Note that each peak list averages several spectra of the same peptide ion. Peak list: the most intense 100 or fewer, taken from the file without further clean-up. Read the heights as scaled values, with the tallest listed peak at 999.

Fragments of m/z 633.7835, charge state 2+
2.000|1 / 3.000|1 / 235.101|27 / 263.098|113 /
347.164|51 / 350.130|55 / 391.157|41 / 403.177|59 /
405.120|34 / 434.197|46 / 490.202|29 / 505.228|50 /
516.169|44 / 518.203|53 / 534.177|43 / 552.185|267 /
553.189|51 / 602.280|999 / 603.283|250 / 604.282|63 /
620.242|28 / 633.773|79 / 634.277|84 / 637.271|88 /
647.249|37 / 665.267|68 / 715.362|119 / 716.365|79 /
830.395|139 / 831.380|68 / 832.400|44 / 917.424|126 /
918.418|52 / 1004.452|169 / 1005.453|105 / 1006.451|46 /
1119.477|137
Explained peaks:
m/z 235.101: a2
m/z 263.098: b2
m/z 347.164: y3
m/z 350.130: b3
m/z 403.177: int SSDI
m/z 405.120: int DSSD
m/z 434.197: y4
m/z 505.228: y5
m/z 534.177: b5-18
m/z 552.185: b5
m/z 553.189: b5 isotope
m/z 602.280: y6
m/z 603.283: y6 isotope
m/z 604.282: y6 2nd isotope
m/z 633.773: precursor^2+
m/z 634.277: precursor^2+ isotope
m/z 637.271: a6
m/z 647.249: b6-18
m/z 665.267: b6
m/z 715.362: y7
m/z 716.365: y7 isotope
m/z 830.395: y8
m/z 917.424: y9
m/z 918.418: y9 isotope
m/z 1004.452: y10
m/z 1005.453: y10 isotope
m/z 1006.451: y10 2nd isotope
m/z 1119.477: y11
Candidate: FDSSDIPASGDR
Probability correct: 99%
Mods: none | Molecular formula: C52H79N15O22 | Intensity explained: 92% | Bond coverage: 9 of 11 | Order not shown by the fragments: G10-R12

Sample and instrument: The sample comes from Zea mays. Frag. method: CID.